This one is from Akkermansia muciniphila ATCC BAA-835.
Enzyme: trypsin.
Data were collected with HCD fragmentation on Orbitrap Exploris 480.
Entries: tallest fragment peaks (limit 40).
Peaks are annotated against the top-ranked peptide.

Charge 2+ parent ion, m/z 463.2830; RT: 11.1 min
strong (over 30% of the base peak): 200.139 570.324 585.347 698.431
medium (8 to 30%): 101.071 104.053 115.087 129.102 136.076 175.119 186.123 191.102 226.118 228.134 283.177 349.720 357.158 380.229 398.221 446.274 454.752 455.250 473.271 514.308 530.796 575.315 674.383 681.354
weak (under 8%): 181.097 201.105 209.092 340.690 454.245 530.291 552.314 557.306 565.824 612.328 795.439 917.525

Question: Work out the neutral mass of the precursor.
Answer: By the relation M = (m/z − 1.00728) × 2, M is 924.551 Da.

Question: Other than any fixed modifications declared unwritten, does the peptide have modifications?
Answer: The answer is no.

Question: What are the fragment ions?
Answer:
ion	m/z
y(1)	175.119
y(5)	514.308
y(6)	585.347
y(7)	698.431
y(7)^2+	349.720
b(2)	228.134
a(2)	200.139
internal-KGP	283.177

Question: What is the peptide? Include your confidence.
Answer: NILAGKGPR
Confidence in the match: almost certain
Further peaks fit a co-eluting peptide: MPQPPGKTA (2+), giving y(2) 191.102, b(3) 357.158, y(5) 473.271, y(6) 570.324, y(8) 795.439